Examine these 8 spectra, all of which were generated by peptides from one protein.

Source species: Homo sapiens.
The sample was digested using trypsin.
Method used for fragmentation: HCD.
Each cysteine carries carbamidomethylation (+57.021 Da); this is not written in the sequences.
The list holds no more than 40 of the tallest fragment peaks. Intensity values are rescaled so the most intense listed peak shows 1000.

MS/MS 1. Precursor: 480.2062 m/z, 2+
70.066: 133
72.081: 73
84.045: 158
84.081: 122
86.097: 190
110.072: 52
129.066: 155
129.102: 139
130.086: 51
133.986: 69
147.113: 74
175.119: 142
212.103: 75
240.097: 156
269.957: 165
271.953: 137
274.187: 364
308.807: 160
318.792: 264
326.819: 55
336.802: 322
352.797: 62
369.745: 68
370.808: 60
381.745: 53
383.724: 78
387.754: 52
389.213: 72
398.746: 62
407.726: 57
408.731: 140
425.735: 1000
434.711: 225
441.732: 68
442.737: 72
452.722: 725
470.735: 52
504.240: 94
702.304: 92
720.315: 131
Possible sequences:
* [Gln->pyro-Glu]-QQSEDDVR [0.99]
Fragment matches: {"274.187": "y2", "84.045": "a1", "240.097": "b2", "175.119": "y1", "720.315": "y6", "504.240": "y4", "702.304": "y6-H2O", "212.103": "a2", "72.081": "imm. V", "389.213": "y3"}

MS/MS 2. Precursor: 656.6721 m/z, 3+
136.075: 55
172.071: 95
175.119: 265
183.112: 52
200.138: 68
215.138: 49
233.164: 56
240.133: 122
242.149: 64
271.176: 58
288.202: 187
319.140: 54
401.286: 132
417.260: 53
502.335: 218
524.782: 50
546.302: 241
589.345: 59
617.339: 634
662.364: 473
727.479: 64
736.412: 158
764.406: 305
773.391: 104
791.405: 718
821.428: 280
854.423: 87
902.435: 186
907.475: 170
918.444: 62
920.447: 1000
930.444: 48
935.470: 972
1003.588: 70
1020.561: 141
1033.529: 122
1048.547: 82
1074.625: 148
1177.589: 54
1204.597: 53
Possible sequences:
* RLFEAFGNIEECTILR [0.99]
Fragment matches: {"920.447": "y7", "935.470": "b8", "791.405": "y6", "617.339": "b5", "662.364": "y5", "764.406": "b6", "821.428": "b7", "175.119": "y1", "546.302": "b4", "502.335": "y4", "288.202": "y2", "902.435": "y7-H2O", "907.475": "a8", "736.412": "a6", "1020.561": "a9", "401.286": "y3", "1033.529": "y8", "773.391": "y6-H2O", "172.071": "internal GN", "1048.547": "b9", "918.444": "b8-NH3", "589.345": "a5", "271.176": "y2-NH3", "319.140": "internal FGN", "1177.589": "b10", "417.260": "b3", "1204.597": "y10", "524.782": "b9++", "215.138": "internal TI"}

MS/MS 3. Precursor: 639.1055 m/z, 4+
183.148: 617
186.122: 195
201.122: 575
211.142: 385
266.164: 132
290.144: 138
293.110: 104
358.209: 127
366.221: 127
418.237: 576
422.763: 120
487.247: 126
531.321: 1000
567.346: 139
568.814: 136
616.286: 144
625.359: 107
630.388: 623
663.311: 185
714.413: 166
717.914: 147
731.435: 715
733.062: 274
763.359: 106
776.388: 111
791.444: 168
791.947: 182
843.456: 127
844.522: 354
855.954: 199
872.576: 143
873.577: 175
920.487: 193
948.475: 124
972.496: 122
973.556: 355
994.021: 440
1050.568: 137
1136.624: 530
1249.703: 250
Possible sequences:
* DLKPLFEEFGKIYELTVLKDR [0.99]
Fragment matches: {"531.321": "y4", "731.435": "y6", "630.388": "y5", "183.148": "internal PL-CO", "418.237": "y3", "201.122": "a2", "1136.624": "y9", "994.021": "y16++", "211.142": "internal PL", "973.556": "y8", "844.522": "y7", "733.062": "y18+++", "1249.703": "y10", "186.122": "internal GK", "920.487": "y15++", "791.947": "y13++ M+1", "791.444": "y13++", "714.413": "b6", "717.914": "y12++", "567.346": "b5", "290.144": "y2", "1050.568": "y17++", "568.814": "y9++", "266.164": "y4++", "358.209": "internal PLF", "843.456": "b7", "366.221": "y6++", "972.496": "b8", "422.763": "y7++", "625.359": "y10++", "763.359": "internal PLFEEF", "293.110": "internal YE"}

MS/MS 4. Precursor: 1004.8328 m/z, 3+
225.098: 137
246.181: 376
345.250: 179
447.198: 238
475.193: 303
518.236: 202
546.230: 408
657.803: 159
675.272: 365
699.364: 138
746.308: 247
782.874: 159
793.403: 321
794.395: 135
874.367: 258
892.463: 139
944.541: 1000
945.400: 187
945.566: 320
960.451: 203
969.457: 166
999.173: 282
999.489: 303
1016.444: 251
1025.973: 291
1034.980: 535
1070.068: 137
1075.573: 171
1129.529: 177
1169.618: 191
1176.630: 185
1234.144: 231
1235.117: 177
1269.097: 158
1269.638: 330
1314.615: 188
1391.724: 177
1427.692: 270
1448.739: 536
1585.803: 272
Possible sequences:
* YSSHAEAQAAINALHGSQTMPGASSSLVVK [0.99]
Fragment matches: {"944.541": "y10", "1448.739": "y15", "1034.980": "b20++", "546.230": "b5", "246.181": "y2", "675.272": "b6", "1269.638": "y26++", "793.403": "y16++", "475.193": "b4", "1025.973": "b20-H2O++", "1585.803": "y16", "1427.692": "b14", "874.367": "b8", "1016.444": "b10", "746.308": "b7", "447.198": "a4", "1234.144": "y25++", "960.451": "b19-H2O++", "518.236": "a5", "1169.618": "y24++", "1314.615": "b13", "945.400": "b9", "1176.630": "y12", "345.250": "y3", "1391.724": "y14", "1129.529": "b11", "1075.573": "y11", "969.457": "b19++", "782.874": "b15++", "657.803": "b13++", "892.463": "y27+++", "1070.068": "y22++", "225.098": "internal SH"}

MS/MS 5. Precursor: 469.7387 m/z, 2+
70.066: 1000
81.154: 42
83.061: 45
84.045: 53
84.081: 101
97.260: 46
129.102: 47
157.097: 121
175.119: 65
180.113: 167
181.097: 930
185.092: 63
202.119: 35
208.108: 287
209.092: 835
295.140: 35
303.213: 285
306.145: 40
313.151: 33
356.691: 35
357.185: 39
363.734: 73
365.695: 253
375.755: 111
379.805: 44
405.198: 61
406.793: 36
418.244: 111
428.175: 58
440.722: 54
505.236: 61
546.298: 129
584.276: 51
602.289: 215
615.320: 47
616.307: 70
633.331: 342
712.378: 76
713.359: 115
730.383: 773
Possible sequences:
* [Gln->pyro-Glu]-QPPSQDRK [0.99]
Fragment matches: {"70.066": "imm. P", "181.097": "a2", "209.092": "b2", "730.383": "y6", "633.331": "y5", "303.213": "y2", "365.695": "y6++", "546.298": "y4", "157.097": "internal PS-CO", "713.359": "y6-NH3", "418.244": "y3", "84.081": "imm. K-NH3", "712.378": "y6-H2O", "616.307": "y5-NH3", "185.092": "internal PS", "428.175": "internal PSQD", "84.045": "a1", "584.276": "internal PSQDR", "129.102": "y1-H2O", "615.320": "y5-H2O", "306.145": "b3", "357.185": "y6-NH3++", "295.140": "internal PSQ-H2O", "356.691": "y6-H2O++", "313.151": "internal PSQ"}

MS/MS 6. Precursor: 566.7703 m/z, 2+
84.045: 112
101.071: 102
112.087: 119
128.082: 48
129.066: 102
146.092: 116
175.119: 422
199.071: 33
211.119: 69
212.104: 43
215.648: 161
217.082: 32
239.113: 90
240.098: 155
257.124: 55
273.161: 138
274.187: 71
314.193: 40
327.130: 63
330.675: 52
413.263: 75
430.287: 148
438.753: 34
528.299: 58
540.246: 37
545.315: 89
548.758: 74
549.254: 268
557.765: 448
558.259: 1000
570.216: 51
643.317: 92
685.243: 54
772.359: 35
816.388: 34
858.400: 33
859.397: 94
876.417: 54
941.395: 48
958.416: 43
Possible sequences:
* QQSEDDVRR [0.99]
Fragment matches: {"558.259": "p-NH3++", "557.765": "p-H2O++", "175.119": "y1", "240.098": "b2-NH3", "430.287": "y3", "273.161": "y4++", "112.087": "imm. R-NH3", "84.045": "imm. E-H2O", "101.071": "a1", "859.397": "y7-NH3", "643.317": "y5-NH3", "239.113": "b2-H2O", "545.315": "y4", "413.263": "y3-NH3", "327.130": "b3-NH3", "257.124": "b2", "876.417": "y7", "685.243": "b6-H2O", "330.675": "y5++", "570.216": "b5-H2O", "941.395": "b8-NH3", "958.416": "b8", "314.193": "y2-NH3", "772.359": "y6-NH3", "199.071": "internal SE-H2O", "858.400": "y7-H2O", "217.082": "internal SE"}

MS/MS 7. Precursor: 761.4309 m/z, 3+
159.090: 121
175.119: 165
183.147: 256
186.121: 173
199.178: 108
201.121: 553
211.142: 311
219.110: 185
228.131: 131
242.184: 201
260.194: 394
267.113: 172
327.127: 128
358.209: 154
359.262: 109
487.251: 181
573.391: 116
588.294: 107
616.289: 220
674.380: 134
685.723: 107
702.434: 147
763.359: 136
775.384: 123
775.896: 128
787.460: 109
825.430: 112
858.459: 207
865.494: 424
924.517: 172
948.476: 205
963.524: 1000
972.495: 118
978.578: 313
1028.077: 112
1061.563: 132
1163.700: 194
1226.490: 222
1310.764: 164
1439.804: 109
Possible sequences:
* DLKPLFEEFGKIYELTVLK [0.99]
Fragment matches: {"963.524": "y16++", "201.121": "a2", "865.494": "y7", "260.194": "y2", "978.578": "y8", "211.142": "internal PL", "183.147": "internal PL-CO", "616.289": "internal PLFEE", "858.459": "y14++", "242.184": "y2-H2O", "1163.700": "y10", "487.251": "internal PLFE", "186.121": "internal GK", "1310.764": "y11", "358.209": "internal PLF", "702.434": "y6", "763.359": "internal PLFEEF", "972.495": "b8", "573.391": "y5", "1439.804": "y12", "359.262": "y3"}

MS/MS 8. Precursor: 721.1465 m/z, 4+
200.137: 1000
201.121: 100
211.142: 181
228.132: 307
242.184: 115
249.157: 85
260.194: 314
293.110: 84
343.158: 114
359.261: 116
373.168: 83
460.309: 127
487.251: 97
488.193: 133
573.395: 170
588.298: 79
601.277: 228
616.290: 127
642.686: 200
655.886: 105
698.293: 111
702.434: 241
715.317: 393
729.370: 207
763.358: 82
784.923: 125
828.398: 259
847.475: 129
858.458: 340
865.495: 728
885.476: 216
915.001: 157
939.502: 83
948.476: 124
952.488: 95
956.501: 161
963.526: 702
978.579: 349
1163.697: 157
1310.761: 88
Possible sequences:
* NLDEKDLKPLFEEFGKIYELTVLK [0.99]
Fragment matches: {"200.137": "a2", "865.495": "y7", "963.526": "y16++", "715.317": "b6", "978.579": "y8", "858.458": "y14++", "260.194": "y2", "228.132": "b2", "828.398": "b7", "702.434": "y6", "885.476": "y22+++", "642.686": "y16+++", "211.142": "internal PL", "573.395": "y5", "956.501": "b8", "1163.697": "y10", "915.001": "y15++", "488.193": "internal DEKD", "616.290": "internal PLFEE", "460.309": "y4", "784.923": "y13++", "359.261": "y3", "242.184": "y2-H2O", "343.158": "b3", "698.293": "b6-NH3", "655.886": "y11++", "201.121": "internal TV", "487.251": "internal PLFE", "952.488": "b16++", "1310.761": "y11", "293.110": "internal YE", "373.168": "internal DEK", "763.358": "internal PLFEEF"}

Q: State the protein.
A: CUGBP Elav-like family member 4 (CELF4, Q9BZC1).

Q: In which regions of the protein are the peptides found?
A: NLDEKDLKPLFEEFGKIYELTVLK (64-87), DLKPLFEEFGKIYELTVLK (69-87), DLKPLFEEFGKIYELTVLKDR (69-89), QPPSQDRK (146-153), QQSEDDVR (162-169), QQSEDDVRR (162-170), RLFEAFGNIEECTILR (170-185), YSSHAEAQAAINALHGSQTMPGASSSLVVK (199-228).

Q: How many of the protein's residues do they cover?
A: 18% of the protein: 88 of 486 residues.